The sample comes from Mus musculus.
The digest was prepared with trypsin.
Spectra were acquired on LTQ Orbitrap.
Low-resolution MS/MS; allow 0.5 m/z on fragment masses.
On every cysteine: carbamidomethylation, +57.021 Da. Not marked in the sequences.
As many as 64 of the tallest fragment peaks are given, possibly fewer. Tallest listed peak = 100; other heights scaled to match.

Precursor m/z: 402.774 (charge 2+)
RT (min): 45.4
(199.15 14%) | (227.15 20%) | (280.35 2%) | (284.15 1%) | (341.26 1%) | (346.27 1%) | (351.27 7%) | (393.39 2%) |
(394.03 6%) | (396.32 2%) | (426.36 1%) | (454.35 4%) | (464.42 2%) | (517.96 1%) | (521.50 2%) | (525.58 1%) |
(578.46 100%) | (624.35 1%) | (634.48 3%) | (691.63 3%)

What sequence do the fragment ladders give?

With a charge of 2+, the precursor at m/z 402.774 amounts to 803.533 Da as a neutral molecule.

y series, read from the C-terminus, beginning at water plus a proton (19.018):
y ion 351.27: +332.25 = an unread stretch
y ion 464.42: +113.15 = L/I
y ion 521.50: +57.08 = G
y ion 578.46: +56.96 = G
y ion 691.63: +113.17 = L/I
What is left from the last y ion to MH+: 112.91 = L/I

b series (read from the N-terminus; start 1.007, a proton):
b2 227.15: +226.14 = a mass that would fit E + P, or L/I + L/I
b ion 341.26: +114.11 = a mass that would fit N, or G + G
b ion 454.35: +113.09 = L/I
The whole peptide (MH+ - H2O) lies 332.18 above the last b ion, matching an unread stretch

Combined: LLGGL[gap 332.25]. These steps give only the mass of each gap. Mass does not tell L from I, so L stands for either.

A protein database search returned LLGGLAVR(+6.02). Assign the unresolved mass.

332.25 = AVR(+6.02) (calculated 332.227)
The peptide's calculated mass is 803.532 Da.

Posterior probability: 99%
Matched peaks:
  199.15 a2
  227.15 b2
  341.26 b4
  351.27 y3
  394.03 precursor-H2O(2+)
  454.35 b5
  464.42 y4
  521.50 y5
  578.46 y6
  691.63 y7